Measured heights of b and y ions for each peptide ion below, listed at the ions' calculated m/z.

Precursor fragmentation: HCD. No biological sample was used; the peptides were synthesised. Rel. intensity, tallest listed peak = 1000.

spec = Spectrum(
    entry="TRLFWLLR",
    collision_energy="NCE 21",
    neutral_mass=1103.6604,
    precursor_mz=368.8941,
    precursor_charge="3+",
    mass=[144.605, 175.119, 201.147, 258.156, 288.203, 294.187, 352.698, 367.721, 371.240, 401.287, 409.240, 502.314, 518.309, 587.366, 704.388, 817.472],
    i=[11, 128, 69, 83, 710, 46, 166, 7, 200, 1000, 15, 20, 711, 320, 344, 22],
    label=["y2^2", "y1", "y3^2", "b2", "y2", "y4^2", "b5^2", "y5^2", "b3", "y3", "b6^2", "y7^2", "b4", "y4", "b5", "b6"]
)

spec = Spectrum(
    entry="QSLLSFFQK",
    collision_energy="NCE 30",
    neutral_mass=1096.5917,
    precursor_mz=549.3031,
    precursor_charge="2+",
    mass=[147.113, 216.098, 275.171, 329.182, 385.216, 422.240, 442.266, 569.308, 656.340, 769.424, 882.508, 951.493, 969.540],
    i=[134, 121, 141, 97, 33, 196, 15, 250, 1000, 474, 296, 29, 155],
    label=["y1", "b2", "y2", "b3", "y6^2", "y3", "b4", "y4", "y5", "y6", "y7", "b8", "y8"]
)

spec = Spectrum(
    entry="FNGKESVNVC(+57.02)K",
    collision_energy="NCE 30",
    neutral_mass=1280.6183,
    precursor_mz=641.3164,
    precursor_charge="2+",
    mass=[147.113, 262.119, 307.143, 319.140, 406.212, 438.714, 447.235, 482.250, 488.248, 510.761, 520.255, 567.782, 576.278, 619.323, 663.310, 706.355, 762.378, 835.398, 876.421, 963.493, 975.489, 1020.514, 1134.557, 1135.520],
    i=[259, 337, 1000, 154, 189, 60, 28, 144, 22, 548, 335, 663, 174, 207, 35, 539, 153, 933, 168, 154, 215, 615, 27, 100],
    label=["y1", "b2", "y2", "b3", "y3", "b8^2", "b4", "y8^2", "b9^2", "y9^2", "y4", "y10^2", "b5", "y5", "b6", "y6", "b7", "y7", "b8", "y8", "b9", "y9", "y10", "b10"]
)

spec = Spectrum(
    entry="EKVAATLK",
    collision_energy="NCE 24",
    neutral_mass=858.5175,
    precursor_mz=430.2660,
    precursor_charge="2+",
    mass=[147.113, 357.213, 365.745, 428.250, 432.282, 503.319, 713.419, 730.482],
    i=[716, 97, 775, 273, 236, 1000, 151, 106],
    label=["y1", "b3", "y7^2", "b4", "y4", "y5", "b7", "y7"]
)

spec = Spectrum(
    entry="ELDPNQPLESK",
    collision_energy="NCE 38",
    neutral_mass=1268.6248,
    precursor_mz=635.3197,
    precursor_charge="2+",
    mass=[147.113, 234.145, 243.134, 363.187, 456.743, 476.271, 573.324, 701.383, 794.368, 815.426, 912.479, 1027.505, 1140.589],
    i=[99, 409, 94, 202, 107, 104, 1000, 49, 18, 159, 380, 67, 17],
    label=["y1", "y2", "b2", "y3", "y8^2", "y4", "y5", "y6", "b7", "y7", "y8", "y9", "y10"]
)

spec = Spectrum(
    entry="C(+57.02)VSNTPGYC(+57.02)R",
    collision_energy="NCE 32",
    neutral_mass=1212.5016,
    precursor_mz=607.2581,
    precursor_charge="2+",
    mass=[175.119, 260.106, 326.647, 335.150, 347.138, 461.181, 498.213, 555.234, 562.229, 652.287, 753.335, 867.378, 954.410, 1053.478],
    i=[49, 256, 31, 45, 85, 19, 19, 52, 32, 720, 132, 184, 1000, 39],
    label=["y1", "b2", "y5^2", "y2", "b3", "b4", "y3", "y4", "b5", "y5", "y6", "y7", "y8", "y9"]
)

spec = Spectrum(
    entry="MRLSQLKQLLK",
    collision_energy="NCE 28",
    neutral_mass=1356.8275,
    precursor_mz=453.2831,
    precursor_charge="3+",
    mass=[147.113, 201.120, 260.197, 288.149, 308.665, 315.221, 371.763, 373.281, 401.233, 429.255, 488.265, 493.284, 501.340, 549.826, 606.368, 616.324, 629.434, 729.408, 742.519, 857.503, 985.561],
    i=[848, 21, 212, 99, 98, 91, 94, 91, 54, 88, 188, 598, 329, 1000, 363, 656, 448, 860, 194, 366, 72],
    label=["y1", "b3^2", "y2", "b2", "b5^2", "y5^2", "y6^2", "y3", "b3", "b7^2", "b4", "b8^2", "y4", "b9^2", "b10^2", "b5", "y5", "b6", "y6", "b7", "b8"]
)

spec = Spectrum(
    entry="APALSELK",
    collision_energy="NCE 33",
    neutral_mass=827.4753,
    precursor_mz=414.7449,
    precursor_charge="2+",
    mass=[147.113, 169.097, 240.134, 260.197, 353.218, 379.226, 389.239, 476.271, 569.293, 589.356, 660.393, 757.445],
    i=[257, 462, 101, 334, 23, 1000, 50, 247, 13, 398, 812, 144],
    label=["y1", "b2", "b3", "y2", "b4", "y7^2", "y3", "y4", "b6", "y5", "y6", "y7"]
)

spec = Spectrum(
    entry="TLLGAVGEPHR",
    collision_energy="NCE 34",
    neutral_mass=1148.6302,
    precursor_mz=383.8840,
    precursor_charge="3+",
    mass=[156.593, 175.119, 205.119, 215.139, 298.151, 312.178, 347.685, 383.204, 409.231, 411.714, 538.273, 595.295, 694.363, 765.400, 822.422],
    i=[13, 290, 111, 301, 32, 87, 106, 68, 739, 54, 87, 1000, 267, 99, 352],
    label=["y2^2", "y1", "y3^2", "b2", "y5^2", "y2", "y6^2", "y7^2", "y3", "y8^2", "y4", "y5", "y6", "y7", "y8"]
)